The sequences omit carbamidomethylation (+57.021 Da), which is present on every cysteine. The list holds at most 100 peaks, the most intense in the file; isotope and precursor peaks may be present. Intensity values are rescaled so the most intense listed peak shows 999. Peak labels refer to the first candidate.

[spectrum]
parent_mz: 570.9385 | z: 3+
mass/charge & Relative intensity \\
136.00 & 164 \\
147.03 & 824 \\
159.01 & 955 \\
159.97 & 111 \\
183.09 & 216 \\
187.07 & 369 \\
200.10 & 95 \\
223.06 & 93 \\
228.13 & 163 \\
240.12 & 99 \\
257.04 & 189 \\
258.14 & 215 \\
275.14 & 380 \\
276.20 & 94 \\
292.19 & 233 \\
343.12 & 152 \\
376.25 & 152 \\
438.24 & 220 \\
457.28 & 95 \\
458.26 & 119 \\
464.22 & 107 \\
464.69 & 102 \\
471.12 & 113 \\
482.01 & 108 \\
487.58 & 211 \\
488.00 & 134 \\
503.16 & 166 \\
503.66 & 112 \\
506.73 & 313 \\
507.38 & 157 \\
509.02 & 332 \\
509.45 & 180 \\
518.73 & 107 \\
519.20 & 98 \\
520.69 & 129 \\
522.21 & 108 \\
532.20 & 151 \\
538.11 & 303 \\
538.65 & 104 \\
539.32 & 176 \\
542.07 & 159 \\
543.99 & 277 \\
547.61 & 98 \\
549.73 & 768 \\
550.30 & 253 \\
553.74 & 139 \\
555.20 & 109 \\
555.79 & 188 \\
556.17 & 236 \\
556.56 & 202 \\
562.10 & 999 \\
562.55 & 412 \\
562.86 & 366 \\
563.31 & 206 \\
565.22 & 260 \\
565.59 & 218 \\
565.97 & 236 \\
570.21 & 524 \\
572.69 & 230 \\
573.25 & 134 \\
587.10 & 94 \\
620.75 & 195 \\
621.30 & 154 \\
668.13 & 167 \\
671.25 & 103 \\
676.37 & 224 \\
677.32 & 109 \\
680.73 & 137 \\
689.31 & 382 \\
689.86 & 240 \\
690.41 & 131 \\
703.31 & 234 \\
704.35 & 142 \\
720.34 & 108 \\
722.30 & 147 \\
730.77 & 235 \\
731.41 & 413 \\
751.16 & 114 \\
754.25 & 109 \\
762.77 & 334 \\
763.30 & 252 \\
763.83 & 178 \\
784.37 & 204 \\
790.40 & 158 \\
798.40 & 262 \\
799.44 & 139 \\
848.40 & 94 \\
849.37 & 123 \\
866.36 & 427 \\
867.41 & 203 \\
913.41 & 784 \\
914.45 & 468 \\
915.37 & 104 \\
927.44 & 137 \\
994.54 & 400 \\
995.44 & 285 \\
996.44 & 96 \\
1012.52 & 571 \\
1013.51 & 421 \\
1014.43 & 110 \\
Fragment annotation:
147.03,y1
200.10,a2
228.13,b2
275.14,y2
458.26,b8 2+
506.73,b9 2+
520.69,y9 2+
671.25,b6
1012.52,b9
1013.51,b9 iso1
Potential peptides:
1. ARIQDSDEPDDGHKK: tentative, 50%
Observed mass: 1709.794 Da

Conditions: This one is from Homo sapiens. Sample conditions: material: cervical cytology cells (ThinPrep liquid-based sample); method: Orbitrap Fusion, DDA. Proteins were proteolysed with trypsin. Low-resolution MS/MS; allow 0.5 m/z on fragment masses.